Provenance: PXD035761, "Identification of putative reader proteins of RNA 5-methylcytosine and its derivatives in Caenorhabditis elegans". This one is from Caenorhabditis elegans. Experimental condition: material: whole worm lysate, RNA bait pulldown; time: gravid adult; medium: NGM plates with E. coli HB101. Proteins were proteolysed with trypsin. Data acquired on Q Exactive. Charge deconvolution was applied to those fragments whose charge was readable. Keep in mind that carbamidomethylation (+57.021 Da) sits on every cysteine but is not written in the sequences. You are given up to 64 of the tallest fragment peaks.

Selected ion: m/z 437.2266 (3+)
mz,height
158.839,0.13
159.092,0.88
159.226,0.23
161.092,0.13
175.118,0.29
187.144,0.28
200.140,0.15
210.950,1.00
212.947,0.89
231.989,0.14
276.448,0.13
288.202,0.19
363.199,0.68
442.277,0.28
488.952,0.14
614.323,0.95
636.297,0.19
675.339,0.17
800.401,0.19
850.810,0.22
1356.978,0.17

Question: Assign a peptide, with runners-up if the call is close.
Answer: RLATGDWFTSR (very strong, 99%)

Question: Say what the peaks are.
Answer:
614.323: b6
159.092: imm. W
363.199: y3
175.118: y1
442.277: b4
800.401: b7

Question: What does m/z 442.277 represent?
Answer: The annotation at m/z 442.277 is b4, which stands for the first 4 residues (RLAT), charge 1+.